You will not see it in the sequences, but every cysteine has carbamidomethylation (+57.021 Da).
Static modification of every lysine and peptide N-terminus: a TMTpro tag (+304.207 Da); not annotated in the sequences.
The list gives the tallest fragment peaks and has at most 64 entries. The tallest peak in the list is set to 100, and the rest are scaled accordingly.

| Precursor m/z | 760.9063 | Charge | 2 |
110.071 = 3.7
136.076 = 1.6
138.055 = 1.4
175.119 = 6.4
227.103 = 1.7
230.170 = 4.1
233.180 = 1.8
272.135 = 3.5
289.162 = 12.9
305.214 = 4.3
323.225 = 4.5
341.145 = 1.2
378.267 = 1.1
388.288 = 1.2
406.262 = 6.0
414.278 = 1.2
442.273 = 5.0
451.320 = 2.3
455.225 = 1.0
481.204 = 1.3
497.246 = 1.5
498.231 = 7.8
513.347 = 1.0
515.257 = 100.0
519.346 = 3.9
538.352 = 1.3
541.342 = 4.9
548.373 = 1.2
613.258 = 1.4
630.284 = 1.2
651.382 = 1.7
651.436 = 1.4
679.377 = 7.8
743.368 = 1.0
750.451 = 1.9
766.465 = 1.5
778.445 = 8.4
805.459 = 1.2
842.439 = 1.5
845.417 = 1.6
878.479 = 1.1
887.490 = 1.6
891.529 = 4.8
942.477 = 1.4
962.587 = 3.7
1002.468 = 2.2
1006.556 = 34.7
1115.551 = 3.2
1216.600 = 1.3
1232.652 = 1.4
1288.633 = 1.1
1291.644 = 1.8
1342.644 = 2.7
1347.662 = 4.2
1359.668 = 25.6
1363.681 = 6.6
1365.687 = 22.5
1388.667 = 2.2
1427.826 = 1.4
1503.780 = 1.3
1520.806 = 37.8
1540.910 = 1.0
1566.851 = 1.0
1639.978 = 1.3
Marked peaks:
y1	175.119
y2	289.162
y4	515.257
y5	630.284
y6	743.368
y7	842.439
y8	1002.468
y9	1115.551
b1	406.262
b2	519.346
b3	679.377
b4	778.445
b5	891.529
b6	1006.556
b8	1232.652
y2-NH3	272.135
y4-H2O	497.246
y4-NH3	498.231
y5-NH3	613.258
a1	378.267
a3	651.382
a4	750.451
precursor	1520.806
internal-PE	227.103
internal-PEN	341.145
whole tag	305.214
Proposed peptide: TLCVIDPENR - very high
Modified residues: only the fixed ones; Elemental formula: C58[13C]7H110N16[15N]2O21S; Precursor error: -0.6 ppm; Matched intensity: 67%; Backbone bonds with an ion: 8 of 9; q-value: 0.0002; Source protein: 3',5'-cyclic-AMP phosphodiesterase 4B (Pde4b, P14646); Protein positions: 707-716; Organism: Rattus norvegicus; Order not fixed by the main ion series: P7-E8

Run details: Sample origin: Rattus norvegicus. Sample details: material: hippocampus; time: young adult (8 weeks old at start); tmt mix: ethanol gavage and water gavage rats; fraction: 22. The proteins underwent trypsin digestion. For these measurements the instrument was Q Exactive HF.